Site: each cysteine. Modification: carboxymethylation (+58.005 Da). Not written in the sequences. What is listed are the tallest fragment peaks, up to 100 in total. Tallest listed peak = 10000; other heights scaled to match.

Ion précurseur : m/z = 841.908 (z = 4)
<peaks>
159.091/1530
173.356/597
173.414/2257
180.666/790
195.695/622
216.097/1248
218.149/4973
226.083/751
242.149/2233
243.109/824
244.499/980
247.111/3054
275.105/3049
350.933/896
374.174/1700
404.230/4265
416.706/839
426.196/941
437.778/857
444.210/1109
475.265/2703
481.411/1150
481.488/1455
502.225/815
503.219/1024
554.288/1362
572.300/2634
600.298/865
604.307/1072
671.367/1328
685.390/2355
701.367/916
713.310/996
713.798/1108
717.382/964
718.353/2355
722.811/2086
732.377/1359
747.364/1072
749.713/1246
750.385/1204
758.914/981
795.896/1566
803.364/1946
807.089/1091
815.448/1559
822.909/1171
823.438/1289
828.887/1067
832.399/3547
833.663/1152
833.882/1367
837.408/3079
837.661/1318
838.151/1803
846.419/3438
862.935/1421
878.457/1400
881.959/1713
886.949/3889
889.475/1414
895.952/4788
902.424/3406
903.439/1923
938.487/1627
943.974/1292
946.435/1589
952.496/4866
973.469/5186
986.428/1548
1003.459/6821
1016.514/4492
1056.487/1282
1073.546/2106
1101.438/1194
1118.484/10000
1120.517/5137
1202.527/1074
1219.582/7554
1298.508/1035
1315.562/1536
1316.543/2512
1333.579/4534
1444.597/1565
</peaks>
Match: CLVEKGDVAFVKDQTVIQNTDGNNNEAWAK
Reliability: near certain, 99%
Could also be: n/a
Molecular formula: C144H226N40O51S
Cleavages seen: 23 of 29
Measured neutral mass: 3363.603 Da
Marked peaks: 218.15 is y2 | 404.23 is y3 | 475.27 is y4 | 604.31 is y5 | 718.35 is y6 | 832.40 is y7 | 416.71 is y7++ | 946.44 is y8 | 1003.46 is y9 | 502.23 is y9++ | 1118.48 is y10 | 1333.58 is y12 | 837.41 is y15++ | 275.11 is b2 | 374.17 is b3 | 503.22 is b4 | 803.36 is b7 | 902.42 is b8 | 973.47 is b9 | 1120.52 is b10 | 1219.58 is b11 | 795.90 is b14++ | 846.42 is b15++ | 895.95 is b16++ | 952.50 is b17++ | 1016.51 is b18++ | 1073.55 is b19++ | 749.71 is b20+++ | 986.43 is y9-NH3 | 1315.56 is y12-H2O | 1316.54 is y12-NH3 | 1444.60 is y13-NH3 | 722.81 is y13-NH3++ | 828.89 is y15-NH3++ | 886.95 is b16-H2O++ | 943.97 is b17-NH3++ | 247.11 is a2 | 837.66 is precursor-NH3++++ | 216.10 is internal NT | 242.15 is internal IQ | 243.11 is internal QN | 444.21 is internal DQTV | 159.09 is immonium W

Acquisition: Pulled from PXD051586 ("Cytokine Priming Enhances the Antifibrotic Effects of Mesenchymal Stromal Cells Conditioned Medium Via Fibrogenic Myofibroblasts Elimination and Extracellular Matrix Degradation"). Biological source: Homo sapiens. Recorded for this sample: strain: adipose-derived mesenchymal stromal cells; material: conditioned medium; treatment: none (resting); extract: proteins retained on 3 kDa filter. Protease: trypsin. Measured on Orbitrap Fusion.